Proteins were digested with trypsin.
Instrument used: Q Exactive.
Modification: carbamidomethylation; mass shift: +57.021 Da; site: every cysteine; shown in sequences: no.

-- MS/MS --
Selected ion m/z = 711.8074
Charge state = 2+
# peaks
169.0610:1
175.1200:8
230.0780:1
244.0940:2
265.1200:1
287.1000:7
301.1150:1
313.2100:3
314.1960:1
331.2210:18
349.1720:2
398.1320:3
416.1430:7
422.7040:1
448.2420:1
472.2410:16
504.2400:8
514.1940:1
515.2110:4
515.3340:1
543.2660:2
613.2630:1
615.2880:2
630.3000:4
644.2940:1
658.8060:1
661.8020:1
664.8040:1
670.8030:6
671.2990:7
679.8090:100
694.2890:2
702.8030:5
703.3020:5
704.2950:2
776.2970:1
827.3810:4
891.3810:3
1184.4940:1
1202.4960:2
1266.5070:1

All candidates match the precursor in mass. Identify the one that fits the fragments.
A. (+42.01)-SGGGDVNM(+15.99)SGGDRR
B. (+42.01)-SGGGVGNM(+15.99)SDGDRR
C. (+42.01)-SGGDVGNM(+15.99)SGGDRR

Result: A, (+42.01)-SGGGDVNM(+15.99)SGGDRR. b and y ions matched in the spectrum: 8 for A, 4 for B and 5 for C.

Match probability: 99%
Fragment matches:
y1: 175.1200
y2: 331.2210
y9++: 504.2400
b3: 244.0940
b4: 301.1150
b5: 416.1430
b6: 515.2110
b8: 776.2970
y2-H2O: 313.2100
y2-NH3: 314.1960
y5-NH3: 543.2660
y6-NH3: 630.3000
y8-NH3: 891.3810
y9-CH4SO++: 472.2410
b2-H2O: 169.0610
b5-H2O: 398.1320
b13-CH4SO: 1184.4940
precursor-CH4SO++: 679.8090
precursor-H2O++: 702.8030
GGD internal: 230.0780
GGGD internal: 287.1000
precursor-H2O++ 13C: 703.3020